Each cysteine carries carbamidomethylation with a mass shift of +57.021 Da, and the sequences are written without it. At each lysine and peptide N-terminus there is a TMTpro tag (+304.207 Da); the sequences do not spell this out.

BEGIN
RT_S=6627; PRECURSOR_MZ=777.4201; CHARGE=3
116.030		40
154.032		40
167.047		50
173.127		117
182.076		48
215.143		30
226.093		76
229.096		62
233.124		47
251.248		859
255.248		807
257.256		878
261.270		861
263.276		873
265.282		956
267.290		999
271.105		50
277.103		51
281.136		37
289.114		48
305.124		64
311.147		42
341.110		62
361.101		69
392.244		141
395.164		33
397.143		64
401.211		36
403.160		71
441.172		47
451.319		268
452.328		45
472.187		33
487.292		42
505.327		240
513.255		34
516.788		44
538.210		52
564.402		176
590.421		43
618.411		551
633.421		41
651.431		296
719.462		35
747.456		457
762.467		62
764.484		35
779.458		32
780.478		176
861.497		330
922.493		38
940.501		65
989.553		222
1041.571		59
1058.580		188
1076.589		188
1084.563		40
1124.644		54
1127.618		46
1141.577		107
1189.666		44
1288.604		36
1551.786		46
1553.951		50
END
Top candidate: SLLENQSLGGSCESLK, very strong
Formula: C86[13C]14H170N22[15N]4O34S | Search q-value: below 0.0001 | Measured neutral mass: 2329.238 Da | Order not shown by the fragments: G10-S11
Peak identities: 392.244 is b1, 451.319 is y1, 505.327 is b2, 564.402 is y2, 590.421 is a3, 618.411 is b3, 633.421 is y3-H2O, 651.431 is y3, 719.462 is a4, 747.456 is b4, 762.467 is y4-H2O, 780.478 is y4, 861.497 is b5, 922.493 is y5-H2O, 940.501 is y5, 989.553 is b6, 1058.580 is b7-H2O, 1076.589 is b7, 1084.563 is y7, 1141.577 is y8, 1189.666 is b8

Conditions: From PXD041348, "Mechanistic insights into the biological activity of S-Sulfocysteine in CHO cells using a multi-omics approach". Origin (species): Cricetulus griseus. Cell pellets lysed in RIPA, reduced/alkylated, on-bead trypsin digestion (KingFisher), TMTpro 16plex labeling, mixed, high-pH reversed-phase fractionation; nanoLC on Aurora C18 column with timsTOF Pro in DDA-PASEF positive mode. For digestion, trypsin was used. Tandem mass spectra were obtained on timsTOF Pro.